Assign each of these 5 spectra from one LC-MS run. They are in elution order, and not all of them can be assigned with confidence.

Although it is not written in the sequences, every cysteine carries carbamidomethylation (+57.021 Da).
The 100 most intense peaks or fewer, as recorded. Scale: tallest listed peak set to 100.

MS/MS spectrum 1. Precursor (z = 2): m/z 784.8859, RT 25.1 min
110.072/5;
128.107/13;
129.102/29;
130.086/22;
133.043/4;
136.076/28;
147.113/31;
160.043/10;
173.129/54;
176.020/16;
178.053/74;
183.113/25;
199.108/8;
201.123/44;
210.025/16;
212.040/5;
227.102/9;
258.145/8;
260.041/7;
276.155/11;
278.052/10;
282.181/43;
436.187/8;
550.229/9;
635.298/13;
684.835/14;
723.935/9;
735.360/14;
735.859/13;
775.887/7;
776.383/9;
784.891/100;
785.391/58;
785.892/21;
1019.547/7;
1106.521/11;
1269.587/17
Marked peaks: [(784.891, "precursor++"), (785.391, "precursor++ isotope"), (173.129, "a2+"), (201.123, "b2+"), (282.181, "b3-H2O+"), (147.113, "y1+"), (129.102, "y1-H2O+"), (136.076, "imm(Y)"), (183.113, "b2-H2O+"), (130.086, "y1-NH3+"), (785.892, "precursor++ 2nd isotope"), (1269.587, "y10+"), (684.835, "y11++"), (735.360, "y12++"), (635.298, "y10++"), (735.859, "y12++ isotope"), (1106.521, "y9+"), (276.155, "y2+"), (550.229, "y4+"), (776.383, "precursor-NH3++"), (436.187, "y3+"), (258.145, "y2-H2O+"), (775.887, "precursor-H2O++"), (1019.547, "b9+"), (133.043, "imm(C(cam))")]
Call: VTVYTLRGENCEK (highly likely, 95%)
PTMs: only the fixed ones; Theoretical neutral mass: 1567.7664 Da; Cleavages seen: 8 of 12; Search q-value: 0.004; Order not fixed by the main ion series: T5-E9

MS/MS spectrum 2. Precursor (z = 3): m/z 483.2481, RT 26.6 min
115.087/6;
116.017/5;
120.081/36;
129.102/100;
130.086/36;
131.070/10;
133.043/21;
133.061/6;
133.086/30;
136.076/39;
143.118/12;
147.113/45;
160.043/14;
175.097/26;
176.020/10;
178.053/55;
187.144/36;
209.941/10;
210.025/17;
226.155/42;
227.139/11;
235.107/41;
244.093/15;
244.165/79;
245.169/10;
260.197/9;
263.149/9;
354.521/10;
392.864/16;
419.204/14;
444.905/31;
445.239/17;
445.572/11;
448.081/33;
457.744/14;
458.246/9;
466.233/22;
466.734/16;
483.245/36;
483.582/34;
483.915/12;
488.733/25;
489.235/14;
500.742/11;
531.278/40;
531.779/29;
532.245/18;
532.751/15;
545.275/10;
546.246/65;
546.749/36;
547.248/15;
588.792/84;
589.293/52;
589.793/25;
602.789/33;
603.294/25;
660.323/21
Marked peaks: [(129.102, "y1-H2O+"), (244.165, "y2+"), (546.246, "b8++"), (147.113, "y1+"), (226.155, "y2-H2O+"), (235.107, "a2+"), (130.086, "y1-NH3+"), (546.749, "b8++ isotope"), (120.081, "imm(F)"), (483.245, "precursor+++"), (483.582, "precursor+++ isotope"), (602.789, "b9++"), (444.905, "y10+++"), (603.294, "b9++ isotope"), (466.233, "b7++"), (133.043, "imm(C(cam))"), (445.239, "y10+++ isotope"), (466.734, "b7++ isotope"), (547.248, "b8++ 2nd isotope"), (419.204, "b3+"), (483.915, "precursor+++ 2nd isotope"), (445.572, "y10+++ 2nd isotope"), (227.139, "y2-NH3+"), (245.169, "y2+ isotope")]
Call: DFRVPCRCIPK (highly likely, 90%)
PTMs: only the fixed ones; Theoretical neutral mass: 1446.7224 Da; Cleavages seen: 6 of 10; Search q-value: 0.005; Protein: GON domain-containing protein (A0A1I8G1P9); Order not fixed by the main ion series: F2-R3, V4-R7

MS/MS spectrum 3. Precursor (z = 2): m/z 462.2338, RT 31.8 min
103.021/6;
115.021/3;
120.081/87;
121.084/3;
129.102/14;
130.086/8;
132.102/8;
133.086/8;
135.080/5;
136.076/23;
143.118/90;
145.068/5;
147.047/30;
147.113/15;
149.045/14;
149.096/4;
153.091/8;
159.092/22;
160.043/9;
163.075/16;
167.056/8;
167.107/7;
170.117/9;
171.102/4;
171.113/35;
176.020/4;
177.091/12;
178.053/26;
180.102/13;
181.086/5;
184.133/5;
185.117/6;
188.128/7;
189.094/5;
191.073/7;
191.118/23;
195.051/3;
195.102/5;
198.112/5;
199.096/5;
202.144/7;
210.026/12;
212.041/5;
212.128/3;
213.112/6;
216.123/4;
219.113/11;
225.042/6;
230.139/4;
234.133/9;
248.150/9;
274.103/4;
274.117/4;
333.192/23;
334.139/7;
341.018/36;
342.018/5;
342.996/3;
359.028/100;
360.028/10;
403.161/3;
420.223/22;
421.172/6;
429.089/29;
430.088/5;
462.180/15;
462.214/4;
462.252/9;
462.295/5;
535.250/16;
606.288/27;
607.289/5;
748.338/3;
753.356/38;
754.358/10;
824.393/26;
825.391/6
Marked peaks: [(143.118, "a2+"), (120.081, "imm(F)"), (753.356, "y6+"), (171.113, "b2+"), (606.288, "y5+"), (824.393, "y7+"), (191.118, "AF-CO internal"), (333.192, "y2+"), (420.223, "y3+"), (159.092, "imm(W)"), (535.250, "y4+"), (147.113, "y1+"), (129.102, "y1-H2O+"), (219.113, "AF internal"), (754.358, "y6+ isotope"), (130.086, "y1-NH3+"), (334.139, "FAD internal"), (825.391, "y7+ isotope"), (421.172, "FADS internal"), (607.289, "y5+ isotope"), (274.117, "SW internal"), (274.103, "ADS internal"), (121.084, "imm(F) isotope")]
Call: VAFADSWK (almost certain, 99%)
PTMs: none; Theoretical neutral mass: 922.4549 Da; Cleavages seen: 7 of 7; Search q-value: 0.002; Order not fixed by the main ion series: none

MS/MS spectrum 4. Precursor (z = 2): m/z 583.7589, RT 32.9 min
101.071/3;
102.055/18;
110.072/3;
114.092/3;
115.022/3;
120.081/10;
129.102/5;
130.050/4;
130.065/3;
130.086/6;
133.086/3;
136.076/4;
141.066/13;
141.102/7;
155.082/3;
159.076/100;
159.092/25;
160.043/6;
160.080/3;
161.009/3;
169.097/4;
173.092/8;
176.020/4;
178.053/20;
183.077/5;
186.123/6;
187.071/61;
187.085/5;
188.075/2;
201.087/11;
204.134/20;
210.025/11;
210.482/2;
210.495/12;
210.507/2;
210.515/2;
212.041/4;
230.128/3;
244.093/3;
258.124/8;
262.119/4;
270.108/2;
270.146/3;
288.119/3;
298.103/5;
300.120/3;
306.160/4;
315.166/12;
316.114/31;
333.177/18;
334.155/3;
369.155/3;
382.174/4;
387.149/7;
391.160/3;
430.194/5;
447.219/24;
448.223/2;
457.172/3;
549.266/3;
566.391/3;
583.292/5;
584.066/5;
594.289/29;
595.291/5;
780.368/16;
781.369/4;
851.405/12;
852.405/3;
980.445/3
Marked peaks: -
Call: no reliable match

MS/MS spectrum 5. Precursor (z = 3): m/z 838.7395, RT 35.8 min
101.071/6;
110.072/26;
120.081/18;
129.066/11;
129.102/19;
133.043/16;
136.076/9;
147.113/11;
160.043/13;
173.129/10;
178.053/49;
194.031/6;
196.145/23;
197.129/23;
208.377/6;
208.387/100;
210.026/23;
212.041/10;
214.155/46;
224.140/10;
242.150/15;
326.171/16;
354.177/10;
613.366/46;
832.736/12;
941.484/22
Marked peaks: [(613.366, "y6+"), (214.155, "a2+"), (110.072, "imm(H)"), (941.484, "y9+"), (129.102, "y1-H2O+"), (120.081, "imm(F)"), (133.043, "imm(C(cam))"), (326.171, "b3-NH3+"), (242.150, "b2+"), (832.736, "precursor-H2O+++"), (147.113, "y1+"), (129.066, "GA internal"), (354.177, "PGAQ internal"), (224.140, "b2-H2O+"), (101.071, "a1+")]
Call: QLTVCVNLHGGFSCPCAPGAQLK (about even, 60%); else another sequence or form (about even, 40%)

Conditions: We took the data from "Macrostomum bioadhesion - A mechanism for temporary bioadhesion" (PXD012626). The biological material was derived from Macrostomum lignano. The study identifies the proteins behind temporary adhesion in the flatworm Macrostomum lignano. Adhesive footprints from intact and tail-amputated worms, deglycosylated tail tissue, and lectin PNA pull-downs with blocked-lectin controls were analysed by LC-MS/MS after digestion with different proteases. Sample details: strain: DV1; material: adhesive footprints. The digest was prepared with trypsin. Instrument: Q Exactive; fragmentation: HCD.